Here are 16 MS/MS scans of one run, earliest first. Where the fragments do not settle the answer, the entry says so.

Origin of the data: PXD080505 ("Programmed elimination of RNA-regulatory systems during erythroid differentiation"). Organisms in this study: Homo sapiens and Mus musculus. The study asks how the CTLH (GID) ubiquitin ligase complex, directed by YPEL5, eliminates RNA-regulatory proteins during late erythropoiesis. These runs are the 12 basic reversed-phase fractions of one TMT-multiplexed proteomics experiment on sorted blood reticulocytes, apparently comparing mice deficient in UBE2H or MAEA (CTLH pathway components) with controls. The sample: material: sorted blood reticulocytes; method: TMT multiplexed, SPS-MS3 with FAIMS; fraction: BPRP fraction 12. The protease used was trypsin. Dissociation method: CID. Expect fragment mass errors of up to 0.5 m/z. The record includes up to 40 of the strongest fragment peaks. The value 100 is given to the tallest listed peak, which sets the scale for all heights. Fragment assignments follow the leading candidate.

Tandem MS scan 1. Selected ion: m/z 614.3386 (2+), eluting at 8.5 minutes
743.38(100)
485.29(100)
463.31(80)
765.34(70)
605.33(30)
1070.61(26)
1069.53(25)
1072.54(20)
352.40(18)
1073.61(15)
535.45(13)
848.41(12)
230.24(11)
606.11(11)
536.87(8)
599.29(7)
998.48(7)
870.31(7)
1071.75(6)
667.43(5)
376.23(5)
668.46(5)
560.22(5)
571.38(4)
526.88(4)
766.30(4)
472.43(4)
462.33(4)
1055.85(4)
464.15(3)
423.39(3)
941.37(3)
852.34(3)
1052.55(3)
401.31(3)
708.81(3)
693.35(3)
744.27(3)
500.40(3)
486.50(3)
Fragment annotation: y2 = 463.31, b6 = 765.34, p-18^2+ = 605.33, y1 = 376.23, b4 = 571.38, b6 M+1 = 766.30, a3 = 472.43, y2 M+1 = 464.15, y7 = 941.37, b7 = 852.34, b2 = 401.31, b3 = 500.40
Best candidate: [TMT6plex]-GNVAGDSK[TMT6plex] + a sodium ion in place of a proton (+21.982 Da) (site open) (90%)

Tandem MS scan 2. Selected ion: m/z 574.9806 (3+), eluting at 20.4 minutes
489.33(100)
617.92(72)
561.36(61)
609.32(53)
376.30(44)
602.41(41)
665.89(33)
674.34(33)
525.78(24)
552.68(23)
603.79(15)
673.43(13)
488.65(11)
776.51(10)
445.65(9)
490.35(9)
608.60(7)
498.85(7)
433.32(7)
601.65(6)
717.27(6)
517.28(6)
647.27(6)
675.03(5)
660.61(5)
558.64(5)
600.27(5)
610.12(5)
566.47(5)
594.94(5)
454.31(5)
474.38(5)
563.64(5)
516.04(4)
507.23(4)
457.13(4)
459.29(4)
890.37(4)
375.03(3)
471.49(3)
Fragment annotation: y2 = 489.33, b8^2+ = 617.92, b7^2+ = 561.36, y1 = 376.30, y3 = 602.41, b9^2+ = 674.34, b6^2+ = 525.78, b7-17^2+ or b7-18^2+ = 552.68, y8^2+ = 603.79, y4 = 673.43, b4 = 776.51, b5^2+ = 445.65, y2 M+1 = 490.35, b3 = 647.27, y6^2+ = 474.38, b5 = 890.37
Best candidate: C[Carbamidomethyl]K[TMT6plex]EENC[Carbamidomethyl]AILK[TMT6plex] (99%)
Molecular formula: C67[13C]8H129N17[15N]2O22S2; Calculated mass: 1721.9210 Da; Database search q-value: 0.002

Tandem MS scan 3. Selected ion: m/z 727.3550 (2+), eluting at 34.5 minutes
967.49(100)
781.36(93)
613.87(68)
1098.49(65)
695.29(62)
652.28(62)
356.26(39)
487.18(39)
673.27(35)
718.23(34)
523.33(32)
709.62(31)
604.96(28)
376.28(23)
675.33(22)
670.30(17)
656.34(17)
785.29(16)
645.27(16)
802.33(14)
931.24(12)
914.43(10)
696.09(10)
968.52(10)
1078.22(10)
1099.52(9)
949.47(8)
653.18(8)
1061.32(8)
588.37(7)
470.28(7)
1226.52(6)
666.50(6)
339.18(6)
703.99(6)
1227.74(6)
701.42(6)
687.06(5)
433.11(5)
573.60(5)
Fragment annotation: y5 = 967.49, y4 = 781.36, y7^2+ = 613.87, y6 = 1098.49, y3 = 652.28, b3 = 356.26, b4 = 487.18, b5 = 673.27, p-18^2+ = 718.23, y2 = 523.33, y7-18^2+ = 604.96, y1 = 376.28, y8^2+ = 670.30, b5-17 = 656.34, b6-17 = 785.29, a5 = 645.27, b6 = 802.33, b7 = 931.24, b7-17 = 914.43, y5 M+1 = 968.52, y6 M+1 = 1099.52, y5-18 = 949.47, y3 M+1 = 653.18, b8-17 = 1061.32, b4-17 = 470.28, y7 = 1226.52, b3-17 = 339.18
Best candidate: NLQMWEEM[Oxidation]K[TMT6plex] (99%)
Molecular formula: C60[13C]4H101N14[15N]O19S2; Calculated mass: 1452.6944 Da; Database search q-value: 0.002

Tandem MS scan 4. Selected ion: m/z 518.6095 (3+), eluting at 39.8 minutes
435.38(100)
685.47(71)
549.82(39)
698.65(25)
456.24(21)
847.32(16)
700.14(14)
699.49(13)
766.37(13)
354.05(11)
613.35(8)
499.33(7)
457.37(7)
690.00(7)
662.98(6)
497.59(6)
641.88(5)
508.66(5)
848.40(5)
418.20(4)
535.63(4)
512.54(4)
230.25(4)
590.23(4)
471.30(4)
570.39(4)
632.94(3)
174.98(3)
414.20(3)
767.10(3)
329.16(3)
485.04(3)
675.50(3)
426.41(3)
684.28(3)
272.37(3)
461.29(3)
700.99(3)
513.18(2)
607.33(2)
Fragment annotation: y7^2+ = 435.38, b5 = 685.47, b8^2+ = 549.82, y4 = 456.24, y6^2+ = 354.05, y11^2+ = 613.35, b3 = 499.33, y4 M+1 = 457.37, b10^2+ = 641.88, a3 = 471.30, b4 = 570.39, y1 = 174.98, b1 = 329.16, y5 = 607.33
Best candidate: [TMT6plex]-VAVADYVEPSPR, carrying a sodium ion in place of a proton (+21.982 Da) at an undetermined site (90%)
Organism: Mus musculus

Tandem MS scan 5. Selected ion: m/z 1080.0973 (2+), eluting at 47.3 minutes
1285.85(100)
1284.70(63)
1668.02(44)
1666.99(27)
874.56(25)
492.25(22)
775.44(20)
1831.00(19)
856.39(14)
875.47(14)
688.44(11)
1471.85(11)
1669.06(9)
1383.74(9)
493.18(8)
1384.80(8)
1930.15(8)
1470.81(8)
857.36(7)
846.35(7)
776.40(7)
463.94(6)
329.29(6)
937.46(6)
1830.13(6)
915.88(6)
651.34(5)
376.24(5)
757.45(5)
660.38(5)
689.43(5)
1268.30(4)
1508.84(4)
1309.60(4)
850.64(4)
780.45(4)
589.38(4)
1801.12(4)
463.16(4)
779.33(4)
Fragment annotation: y10 = 1284.70, y14 = 1666.99, b6 = 874.56, b2 = 492.25, b5 = 775.44, b6 M+1 = 875.47, b4 = 688.44, y11 = 1383.74, b2 M+1 = 493.18, y11 M+1 = 1384.80, y12 = 1470.81, b5 M+1 = 776.40, b1 = 329.29, y7 = 937.46, y15 = 1830.13, y4 = 651.34, y1 = 376.24, b5-18 = 757.45, a4 = 660.38, b4 M+1 = 689.43, y6 = 850.64, b3 = 589.38, y5 = 779.33
Best candidate: [TMT6plex]-VYPVSVPYSSAQSTSK[TMT6plex] with an M+1 precursor (99%)
Molecular formula: C92[13C]8H158N20[15N]2O30; Calculated mass: 2157.1723 Da; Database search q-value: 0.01

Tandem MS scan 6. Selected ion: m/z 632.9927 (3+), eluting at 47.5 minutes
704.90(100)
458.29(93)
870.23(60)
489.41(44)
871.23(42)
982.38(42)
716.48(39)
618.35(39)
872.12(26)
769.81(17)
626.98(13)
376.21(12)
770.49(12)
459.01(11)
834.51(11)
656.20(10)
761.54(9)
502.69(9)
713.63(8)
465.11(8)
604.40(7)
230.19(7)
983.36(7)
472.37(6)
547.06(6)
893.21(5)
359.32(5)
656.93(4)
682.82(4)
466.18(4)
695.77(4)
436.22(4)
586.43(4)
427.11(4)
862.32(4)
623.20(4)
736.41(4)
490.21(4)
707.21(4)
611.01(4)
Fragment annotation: b10^2+ = 704.90, y6^2+ = 458.29, y2 = 489.41, b6 = 982.38, y11^2+ = 769.81, p-18^3+ = 626.98, y1 = 376.21, b11^2+ = 761.54, y10^2+ = 713.63, b6 M+1 = 983.36, b10-18^2+ = 695.77, b4 = 736.41, y2 M+1 = 490.21
Best candidate: [TMT6plex]-EIYTMDSTTDIK[TMT6plex] plus a sodium ion in place of a proton (+21.982 Da), site not determined (90%)
Organism: Mus musculus

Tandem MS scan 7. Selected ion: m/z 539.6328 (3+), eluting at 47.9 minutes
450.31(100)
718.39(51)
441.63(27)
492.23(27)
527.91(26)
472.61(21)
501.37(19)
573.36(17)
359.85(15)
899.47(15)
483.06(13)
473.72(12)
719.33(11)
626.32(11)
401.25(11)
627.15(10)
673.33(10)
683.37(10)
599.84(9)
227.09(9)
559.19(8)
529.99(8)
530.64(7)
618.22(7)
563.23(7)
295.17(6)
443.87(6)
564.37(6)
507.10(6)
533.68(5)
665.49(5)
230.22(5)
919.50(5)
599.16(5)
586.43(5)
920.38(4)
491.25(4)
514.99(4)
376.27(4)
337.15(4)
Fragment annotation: y8^2+ = 450.31, b4 = 718.39, b2 = 492.23, b6^2+ = 472.61, b8^2+ = 573.36, b4^2+ = 359.85, y8 = 899.47, b4 M+1 = 719.33, y3 = 401.25, y6 = 673.33, b9-18^2+ = 599.84, y5 = 559.19, b7^2+ = 529.99, y10^2+ = 563.23, p-18^3+ = 533.68, b10^2+ = 665.49, y9^2+ = 514.99, y6^2+ = 337.15
Best candidate: [TMT6plex]-YVPEPENSALLR (99%)
Molecular formula: C70[13C]4H118N17[15N]O22; Calculated mass: 1615.8773 Da; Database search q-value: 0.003

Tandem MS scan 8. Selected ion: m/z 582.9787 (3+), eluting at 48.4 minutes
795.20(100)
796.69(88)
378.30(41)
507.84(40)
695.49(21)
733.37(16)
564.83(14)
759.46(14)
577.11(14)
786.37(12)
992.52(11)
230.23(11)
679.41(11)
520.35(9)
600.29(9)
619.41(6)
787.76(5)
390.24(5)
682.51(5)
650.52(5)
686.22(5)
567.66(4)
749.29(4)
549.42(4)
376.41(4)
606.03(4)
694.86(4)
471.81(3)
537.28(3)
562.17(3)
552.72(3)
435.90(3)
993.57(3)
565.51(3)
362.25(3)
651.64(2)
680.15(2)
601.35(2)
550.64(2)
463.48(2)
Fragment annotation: b7^2+ = 507.84, y5 = 733.37, b8^2+ = 564.83, p-18^3+ = 577.11, y11^2+ = 679.41, y3 = 520.35, y4 = 619.41, b1 = 390.24, b3 = 650.52, b4 = 749.29, y9^2+ = 549.42, y1 = 376.41, b2 = 537.28, y6^2+ = 435.90, a1 = 362.25, b3 M+1 = 651.64, y2 = 463.48
Best candidate: [TMT6plex]-C[Carbamidomethyl]FIVGADNVGSK[TMT6plex] with a sodium ion in place of a proton (+21.982 Da) (unlocalised) (40%)

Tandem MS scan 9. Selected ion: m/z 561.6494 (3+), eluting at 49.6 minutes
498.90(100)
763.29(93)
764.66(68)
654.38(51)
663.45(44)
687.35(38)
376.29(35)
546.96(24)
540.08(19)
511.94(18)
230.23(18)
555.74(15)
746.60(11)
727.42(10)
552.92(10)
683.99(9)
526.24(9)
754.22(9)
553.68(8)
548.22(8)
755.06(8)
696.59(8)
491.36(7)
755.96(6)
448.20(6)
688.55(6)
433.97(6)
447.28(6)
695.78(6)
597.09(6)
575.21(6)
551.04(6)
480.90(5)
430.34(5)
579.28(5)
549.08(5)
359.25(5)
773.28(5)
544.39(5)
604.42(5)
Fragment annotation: y6^2+ = 498.90, b9^2+ = 654.38, b4 = 687.35, y1 = 376.29, b7^2+ or b3-18 = 540.08, p-18^3+ = 555.74, y9^2+ = 683.99, y2 = 491.36, b8^2+ = 597.09, b2 = 430.34, y1-17 = 359.25, y3 = 604.42
Best candidate: [TMT6plex]-SIQEIQELDK[TMT6plex] plus a sodium ion in place of a proton (+21.982 Da), site not determined (90%)

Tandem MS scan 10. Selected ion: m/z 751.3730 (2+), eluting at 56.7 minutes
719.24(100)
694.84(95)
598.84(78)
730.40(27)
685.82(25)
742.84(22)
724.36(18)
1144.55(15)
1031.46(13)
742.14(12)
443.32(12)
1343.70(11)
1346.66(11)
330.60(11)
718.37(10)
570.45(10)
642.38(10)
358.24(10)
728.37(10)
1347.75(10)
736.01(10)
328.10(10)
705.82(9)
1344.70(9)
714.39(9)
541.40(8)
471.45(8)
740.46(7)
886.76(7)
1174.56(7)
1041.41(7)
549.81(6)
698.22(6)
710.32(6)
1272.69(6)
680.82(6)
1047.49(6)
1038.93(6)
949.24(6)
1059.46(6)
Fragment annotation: none made
Best candidate: no peptide assigned

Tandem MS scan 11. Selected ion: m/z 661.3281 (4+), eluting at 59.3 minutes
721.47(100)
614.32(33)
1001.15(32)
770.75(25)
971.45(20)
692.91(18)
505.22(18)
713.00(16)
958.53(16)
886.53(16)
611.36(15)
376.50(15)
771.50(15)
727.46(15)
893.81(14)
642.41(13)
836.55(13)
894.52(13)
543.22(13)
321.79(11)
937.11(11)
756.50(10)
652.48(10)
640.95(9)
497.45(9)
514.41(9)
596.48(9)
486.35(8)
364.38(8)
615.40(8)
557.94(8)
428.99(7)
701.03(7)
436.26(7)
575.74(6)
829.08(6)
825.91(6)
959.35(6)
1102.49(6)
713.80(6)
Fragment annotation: y10^2+ = 721.47, b4 = 614.32, b16^2+ = 1001.15, b7 = 971.45, y9^2+ = 692.91, y2 = 505.22, y14^2+ = 958.53, b14^2+ = 886.53, y8^2+ = 611.36, y1 = 376.50, b5 = 727.46, y13^2+ = 893.81, y3 = 642.41, y12^2+ = 836.55, b3 = 543.22, y3^2+ = 321.79, b15^2+ = 937.11, y11^3+ = 514.41, y13^3+ or b4-18 = 596.48, b5^2+ = 364.38, b4 M+1 = 615.40, y12^3+ = 557.94, b6^2+ = 428.99, y16^3+ = 701.03, y5^2+ = 436.26, y7^2+ = 575.74, b8 = 1102.49
Best candidate: [TMT6plex]-NAQAIEDMVGYAQETQHEK[TMT6plex], carrying a sodium ion in place of a proton (+21.982 Da) at an undetermined site (90%)

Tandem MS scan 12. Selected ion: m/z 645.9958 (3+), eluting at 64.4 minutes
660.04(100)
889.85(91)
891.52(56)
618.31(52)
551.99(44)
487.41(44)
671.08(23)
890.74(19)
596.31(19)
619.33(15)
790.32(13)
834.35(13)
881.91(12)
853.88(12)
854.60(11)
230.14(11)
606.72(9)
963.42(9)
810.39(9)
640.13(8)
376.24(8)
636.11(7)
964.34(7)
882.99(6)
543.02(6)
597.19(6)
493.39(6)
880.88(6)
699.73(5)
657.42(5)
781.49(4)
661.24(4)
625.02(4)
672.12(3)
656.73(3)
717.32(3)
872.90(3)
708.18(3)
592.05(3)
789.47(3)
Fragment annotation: y9^2+ = 660.04, b3 = 618.31, y7^2+ = 551.99, y6^2+ = 487.41, b9^2+ = 671.08, y3 = 596.31, b3 M+1 = 619.33, b5 = 834.35, b6 = 963.42, y11^2+ = 810.39, p-18^3+ = 640.13, y1 = 376.24, b6 M+1 = 964.34, y3 M+1 = 597.19, y10^2+ = 717.32
Best candidate: [TMT6plex]-SWDSEEILEGYK[TMT6plex] and a sodium ion in place of a proton (+21.982 Da), position not fixed by the fragments (90%)
Organism: Mus musculus

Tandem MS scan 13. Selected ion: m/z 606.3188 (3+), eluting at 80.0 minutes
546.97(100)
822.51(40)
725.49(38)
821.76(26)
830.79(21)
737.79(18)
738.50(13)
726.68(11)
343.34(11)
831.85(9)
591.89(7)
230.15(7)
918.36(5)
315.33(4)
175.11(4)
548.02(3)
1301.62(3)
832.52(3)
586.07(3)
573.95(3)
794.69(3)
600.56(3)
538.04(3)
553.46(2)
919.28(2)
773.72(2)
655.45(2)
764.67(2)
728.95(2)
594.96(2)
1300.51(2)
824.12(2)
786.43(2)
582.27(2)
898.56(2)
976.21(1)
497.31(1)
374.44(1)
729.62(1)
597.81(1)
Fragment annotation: none made
Best candidate: unidentified

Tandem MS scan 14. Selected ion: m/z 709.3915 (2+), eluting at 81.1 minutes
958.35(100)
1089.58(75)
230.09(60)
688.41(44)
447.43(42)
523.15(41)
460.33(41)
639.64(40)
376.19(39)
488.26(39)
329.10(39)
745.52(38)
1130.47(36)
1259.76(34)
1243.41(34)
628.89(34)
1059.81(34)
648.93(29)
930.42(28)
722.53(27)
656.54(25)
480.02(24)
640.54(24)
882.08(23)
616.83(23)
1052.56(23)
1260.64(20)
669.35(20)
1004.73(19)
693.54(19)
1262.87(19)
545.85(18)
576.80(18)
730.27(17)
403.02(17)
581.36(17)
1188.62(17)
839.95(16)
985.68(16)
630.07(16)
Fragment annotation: y8 = 958.35, y9 = 1089.58, b4 = 688.41, b2 = 460.33, y4 = 488.26, b1 = 329.10, b8 = 1130.47, b9 = 1243.41, b6 = 930.42, y8^2+ = 480.02, y6 = 730.27
Best candidate: [TMT6plex]-VMPMLEEALR (99%)
Molecular formula: C59[13C]4H109N14[15N]O17S2; Calculated mass: 1416.7672 Da; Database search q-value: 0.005; Organism: Mus musculus

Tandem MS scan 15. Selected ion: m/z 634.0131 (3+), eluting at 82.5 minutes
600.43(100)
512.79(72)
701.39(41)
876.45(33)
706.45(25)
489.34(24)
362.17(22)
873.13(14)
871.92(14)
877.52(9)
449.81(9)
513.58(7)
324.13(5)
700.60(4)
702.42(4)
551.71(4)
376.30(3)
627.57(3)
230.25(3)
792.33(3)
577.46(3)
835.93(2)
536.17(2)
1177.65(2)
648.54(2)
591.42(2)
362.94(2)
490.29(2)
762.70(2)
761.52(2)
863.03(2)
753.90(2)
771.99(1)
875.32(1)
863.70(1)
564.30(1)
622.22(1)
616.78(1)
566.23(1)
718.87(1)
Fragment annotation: b8^2+ = 600.43, y6^2+ = 512.79, y4 = 701.39, b6 = 876.45, b10^2+ = 706.45, y2 = 489.34, b6 M+1 = 877.52, y4 M+1 = 702.42, y1 = 376.30, y11^2+ = 792.33, b3 = 577.46, b4 = 648.54, y2 M+1 = 490.29, b5 = 761.52
Best candidate: [TMT6plex]-SFLALDWDPDLK[TMT6plex] plus a sodium ion in place of a proton (+21.982 Da), site not determined (90%)

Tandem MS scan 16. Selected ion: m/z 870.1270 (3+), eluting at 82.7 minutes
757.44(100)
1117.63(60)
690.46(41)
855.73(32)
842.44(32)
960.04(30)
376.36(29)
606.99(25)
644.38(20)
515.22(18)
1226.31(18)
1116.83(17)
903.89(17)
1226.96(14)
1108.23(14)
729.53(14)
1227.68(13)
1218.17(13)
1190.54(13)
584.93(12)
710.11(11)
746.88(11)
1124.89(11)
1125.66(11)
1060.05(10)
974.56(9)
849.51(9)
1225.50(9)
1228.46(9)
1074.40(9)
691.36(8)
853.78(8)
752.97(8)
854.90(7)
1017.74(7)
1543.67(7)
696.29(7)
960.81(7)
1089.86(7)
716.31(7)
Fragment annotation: y5-17 = 757.44, b4 = 690.46, y15^2+ = 960.04, y1 = 376.36, b18-18^2+ = 1108.23, y9 = 1190.54, b10^2+ = 710.11, y18^2+ = 1124.89, y7-18 or b7-17 = 974.56, y17^2+ = 1074.40, b4 M+1 = 691.36, y11^2+ = 752.97, y16^2+ = 1017.74, y8 = 1089.86
Best candidate: [TMT6plex]-MTLDTLSIYETPSMGLLDK[TMT6plex] with a sodium ion in place of a proton (+21.982 Da); the site is not settled (40%)